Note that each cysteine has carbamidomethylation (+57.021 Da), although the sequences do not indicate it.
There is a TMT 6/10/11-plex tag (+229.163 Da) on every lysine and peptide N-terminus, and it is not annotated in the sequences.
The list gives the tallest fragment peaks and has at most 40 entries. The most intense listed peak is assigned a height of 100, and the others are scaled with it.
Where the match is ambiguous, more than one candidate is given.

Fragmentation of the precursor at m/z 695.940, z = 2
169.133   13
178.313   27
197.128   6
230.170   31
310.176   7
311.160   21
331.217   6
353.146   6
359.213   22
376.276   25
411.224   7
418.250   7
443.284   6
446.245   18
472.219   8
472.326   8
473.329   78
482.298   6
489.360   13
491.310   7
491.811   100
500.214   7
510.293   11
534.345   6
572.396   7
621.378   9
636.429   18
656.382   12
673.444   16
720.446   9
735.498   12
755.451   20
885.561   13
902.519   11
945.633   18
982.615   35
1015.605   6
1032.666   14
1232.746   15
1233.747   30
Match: ESPIVFLK (near certain, 99%)
Modified residues: only the fixed ones
Molecular formula: C61[13C]8H113N11[15N]2O16
Calculated monoisotopic mass: 1389.8637 Da
Explained intensity: 34%
Backbone bonds with an ion: 6 of 7
Protein: Long chain base biosynthesis protein 1 (LCB1, Q94IB8)
Residues: 397-404
Protein's organism: Arabidopsis thaliana
Order not fixed by the main ion series: P3-I4
Fragment annotation:
169.133   13 n/a
178.313   27 n/a
197.128   6 n/a
230.170   31 whole tag
310.176   7 n/a
311.160   21 n/a
331.217   6 a1
353.146   6 n/a
359.213   22 b1
376.276   25 y1
411.224   7 n/a
418.250   7 a2
443.284   6 n/a
446.245   18 b2
472.219   8 n/a
472.326   8 n/a
473.329   78 n/a
482.298   6 n/a
489.360   13 y2
491.310   7 n/a
491.811   100 n/a
500.214   7 n/a
510.293   11 n/a
534.345   6 n/a
572.396   7 n/a
621.378   9 n/a
636.429   18 y3
656.382   12 b4
673.444   16 n/a
720.446   9 n/a
735.498   12 y4
755.451   20 b5
885.561   13 n/a
902.519   11 b6
945.633   18 y6
982.615   35 n/a
1015.605   6 b7
1032.666   14 y7
1232.746   15 n/a
1233.747   30 n/a

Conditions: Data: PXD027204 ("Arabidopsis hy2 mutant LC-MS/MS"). Taxon: Arabidopsis thaliana. For digestion, trypsin was used. MS2 spectra: HCD, acquired on Orbitrap Fusion Lumos.